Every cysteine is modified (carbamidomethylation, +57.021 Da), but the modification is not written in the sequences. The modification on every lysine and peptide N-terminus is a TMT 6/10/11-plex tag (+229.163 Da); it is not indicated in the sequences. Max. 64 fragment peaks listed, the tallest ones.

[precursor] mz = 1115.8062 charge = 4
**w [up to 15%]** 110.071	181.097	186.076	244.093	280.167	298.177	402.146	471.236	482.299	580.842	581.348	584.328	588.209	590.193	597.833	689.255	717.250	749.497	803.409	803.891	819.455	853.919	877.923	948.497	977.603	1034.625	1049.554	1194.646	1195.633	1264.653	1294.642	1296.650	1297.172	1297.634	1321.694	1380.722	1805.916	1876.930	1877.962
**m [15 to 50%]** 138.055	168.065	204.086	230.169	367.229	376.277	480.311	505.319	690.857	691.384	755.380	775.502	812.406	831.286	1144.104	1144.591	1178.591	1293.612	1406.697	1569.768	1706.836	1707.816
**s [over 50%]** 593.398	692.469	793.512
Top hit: HLIVTPSGCGEQ(deam)NMIGM(ox)TPTVIAVHYLDETEQWEK at M+1
Estimated confidence: favoured, 65%
Not ruled out: HLIVTPSGCGEQN(deam)MIGM(ox)TPTVIAVHYLDETEQWEK at M+1 [outside chance, 25%]
Protein match: Complement C3 (C3, P01024)
Location: 1002-1036
Species: Homo sapiens
Observed mass: 4459.196 Da (M+1 peak)
Peak assignments, assuming the first: Imm-H at 110.071, whole tag at 230.169, int Q(deam)N at 244.093, int VTP-H2O at 280.167, int VTP at 298.177, b1 at 367.229, y1 at 376.277, int PSGC at 402.146, int AVHY at 471.236, b2 at 480.311, int PTVIA at 482.299, y2 at 505.319, int PSGCGE at 588.209, b3 at 593.398, b9 2+ at 597.833, b11 2+ at 690.857, b4 at 692.469, b12 2+ at 755.380, b5-H2O at 775.502, b5 at 793.512, b13-H2O 2+ at 803.409, b13-NH3 2+ at 803.891, b13 2+ at 812.406, y4 at 819.455, y11 2+ at 853.919, b14 2+ at 877.923, y5 at 948.497, b7 at 977.603, b8 at 1034.625, y6 at 1049.554, y17 2+ at 1144.104, y7 at 1178.591, b9 at 1194.646, y20-CH4SO 2+ at 1264.653, y8 at 1293.612, y20 2+ at 1296.650, b11 at 1380.722, y9 at 1406.697, y10 at 1569.768, y11 at 1706.836, y12 at 1805.916, y13 at 1876.930

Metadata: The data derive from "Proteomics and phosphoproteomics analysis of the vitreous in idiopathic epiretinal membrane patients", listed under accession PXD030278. The sample material stems from Homo sapiens. Proteins were subjected to digestion with trypsin. The mass spectrometer used was Orbitrap Exploris 480, with HCD as the fragmentation method.